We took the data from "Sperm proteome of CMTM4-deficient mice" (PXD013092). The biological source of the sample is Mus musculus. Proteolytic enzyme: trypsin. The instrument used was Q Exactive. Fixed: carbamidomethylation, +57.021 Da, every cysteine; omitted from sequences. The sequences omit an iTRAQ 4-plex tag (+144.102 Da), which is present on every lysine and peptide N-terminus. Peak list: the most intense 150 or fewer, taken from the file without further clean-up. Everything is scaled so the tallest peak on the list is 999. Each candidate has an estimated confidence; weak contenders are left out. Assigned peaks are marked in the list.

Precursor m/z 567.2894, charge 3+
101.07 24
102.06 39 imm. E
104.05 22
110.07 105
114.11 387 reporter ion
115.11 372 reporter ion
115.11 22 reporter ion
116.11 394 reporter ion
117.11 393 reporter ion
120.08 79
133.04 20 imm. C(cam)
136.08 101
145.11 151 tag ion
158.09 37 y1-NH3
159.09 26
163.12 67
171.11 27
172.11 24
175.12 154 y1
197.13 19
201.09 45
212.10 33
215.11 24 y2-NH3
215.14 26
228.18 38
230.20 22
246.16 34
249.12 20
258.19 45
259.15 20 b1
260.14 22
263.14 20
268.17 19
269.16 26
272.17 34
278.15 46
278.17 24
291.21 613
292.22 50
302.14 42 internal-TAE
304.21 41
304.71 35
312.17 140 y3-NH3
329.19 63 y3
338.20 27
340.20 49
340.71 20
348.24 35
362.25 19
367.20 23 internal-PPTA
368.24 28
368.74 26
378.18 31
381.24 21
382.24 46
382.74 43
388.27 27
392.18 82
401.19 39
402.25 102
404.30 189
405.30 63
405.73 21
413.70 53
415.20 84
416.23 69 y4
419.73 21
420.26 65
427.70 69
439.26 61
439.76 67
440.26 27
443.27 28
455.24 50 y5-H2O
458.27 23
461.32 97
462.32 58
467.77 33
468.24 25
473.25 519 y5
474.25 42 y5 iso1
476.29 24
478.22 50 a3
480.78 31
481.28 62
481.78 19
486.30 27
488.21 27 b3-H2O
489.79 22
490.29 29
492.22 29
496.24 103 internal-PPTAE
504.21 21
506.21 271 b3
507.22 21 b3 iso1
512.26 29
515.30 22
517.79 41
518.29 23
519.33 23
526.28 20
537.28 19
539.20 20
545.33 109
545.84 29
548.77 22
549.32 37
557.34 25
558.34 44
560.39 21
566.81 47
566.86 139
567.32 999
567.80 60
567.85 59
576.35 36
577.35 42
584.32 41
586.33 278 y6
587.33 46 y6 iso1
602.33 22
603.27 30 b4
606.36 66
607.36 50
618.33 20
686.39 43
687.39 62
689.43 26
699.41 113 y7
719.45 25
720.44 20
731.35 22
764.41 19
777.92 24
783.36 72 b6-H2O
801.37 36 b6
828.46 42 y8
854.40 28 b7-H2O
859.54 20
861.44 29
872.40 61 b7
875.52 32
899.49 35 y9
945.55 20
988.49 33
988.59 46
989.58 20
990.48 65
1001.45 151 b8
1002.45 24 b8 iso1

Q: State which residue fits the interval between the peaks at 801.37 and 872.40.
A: Here the gap is 71.03, a match for alanine (A) with its residue mass of 71.04.

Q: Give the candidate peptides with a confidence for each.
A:
* NSCPPTAELLGSPGR (confident, 99%)

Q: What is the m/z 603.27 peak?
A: The ion b4 gives the peak at m/z 603.27; it corresponds to the first 4 residues (NSCP), charge 1+.

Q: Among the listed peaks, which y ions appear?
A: y1, y3, y4, y5, y6, y7, y8 and y9.

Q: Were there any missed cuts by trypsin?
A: Missed sites: 0.